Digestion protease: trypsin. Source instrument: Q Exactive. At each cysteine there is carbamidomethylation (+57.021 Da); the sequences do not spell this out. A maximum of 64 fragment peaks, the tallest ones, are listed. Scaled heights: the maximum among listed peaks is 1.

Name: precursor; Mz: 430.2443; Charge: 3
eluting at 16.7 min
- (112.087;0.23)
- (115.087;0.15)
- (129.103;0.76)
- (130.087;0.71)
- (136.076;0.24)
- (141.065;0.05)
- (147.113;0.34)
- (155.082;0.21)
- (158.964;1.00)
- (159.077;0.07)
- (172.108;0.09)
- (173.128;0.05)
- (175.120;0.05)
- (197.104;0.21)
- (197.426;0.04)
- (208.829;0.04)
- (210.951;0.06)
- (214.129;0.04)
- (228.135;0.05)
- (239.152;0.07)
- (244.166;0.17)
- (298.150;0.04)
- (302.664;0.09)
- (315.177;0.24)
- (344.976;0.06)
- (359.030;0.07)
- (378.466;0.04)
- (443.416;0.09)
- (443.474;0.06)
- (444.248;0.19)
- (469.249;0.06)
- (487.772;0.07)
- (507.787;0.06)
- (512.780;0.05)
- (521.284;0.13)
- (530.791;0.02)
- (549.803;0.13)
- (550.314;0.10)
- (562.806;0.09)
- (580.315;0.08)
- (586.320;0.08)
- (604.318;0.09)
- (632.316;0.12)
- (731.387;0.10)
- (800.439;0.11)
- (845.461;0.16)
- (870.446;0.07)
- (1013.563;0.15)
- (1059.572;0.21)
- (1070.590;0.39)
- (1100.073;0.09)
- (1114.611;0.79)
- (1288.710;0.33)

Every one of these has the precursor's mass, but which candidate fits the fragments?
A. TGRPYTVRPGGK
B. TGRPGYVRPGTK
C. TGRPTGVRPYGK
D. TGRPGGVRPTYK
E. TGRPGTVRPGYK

B (TGRPGYVRPGTK). Ion types: b and y; matched: 4 for A, 9 for B, 4 for C, 5 for D and 5 for E.

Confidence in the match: almost certain
Fragment matches:
112.087 → imm(R-NH3)
129.103 → y1-H2O
130.087 → y1-NH3
136.076 → imm(Y)
141.065 → b2-H2O
147.113 → y1
159.077 → b2
298.150 → b3-NH3
315.177 → b3
444.248 → b8^2
469.249 → b5
487.772 → y9^2
512.780 → b10-NH3^2
521.284 → b10^2
562.806 → b11-H2O^2
604.318 → a6
632.316 → b6
731.387 → b7
870.446 → b8-NH3
1288.710 → p